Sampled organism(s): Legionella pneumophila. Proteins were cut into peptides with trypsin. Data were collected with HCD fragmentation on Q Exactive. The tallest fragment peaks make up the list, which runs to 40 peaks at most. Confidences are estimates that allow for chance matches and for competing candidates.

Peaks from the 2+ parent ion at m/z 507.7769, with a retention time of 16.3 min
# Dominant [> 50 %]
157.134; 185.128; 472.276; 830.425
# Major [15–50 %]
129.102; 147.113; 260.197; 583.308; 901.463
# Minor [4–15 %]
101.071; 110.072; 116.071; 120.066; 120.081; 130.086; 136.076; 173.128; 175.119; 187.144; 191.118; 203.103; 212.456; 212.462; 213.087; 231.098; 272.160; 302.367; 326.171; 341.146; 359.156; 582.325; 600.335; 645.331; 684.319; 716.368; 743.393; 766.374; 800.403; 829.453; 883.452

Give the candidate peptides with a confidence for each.
LASE[Methyl]QPDIK
Estimated confidence: 90%

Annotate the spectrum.
a2 157.134 | y7 830.425 | y4 472.276 | b2 185.128 | y2 260.197 | y8 901.463 | y5-NH3 583.308 | y1 147.113 | y1-H2O 129.102 | internal SE[Methyl]-CO 203.103 | y5-H2O 582.325 | immonium Q 101.071 | y6 743.393 | internal SE[Methyl] 231.098 | y5 600.335 | internal SE[Methyl]Q 359.156 | internal PD 213.087 | internal QPD 341.146 | y1-NH3 130.086 | internal PDI 326.171 | b3 272.160 | y8-H2O 883.452

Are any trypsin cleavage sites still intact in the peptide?
The peptide contains none.

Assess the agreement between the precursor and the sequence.
A theoretical m/z of 507.7769 puts the error at -0.1 ppm.

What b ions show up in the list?
b2 and b3.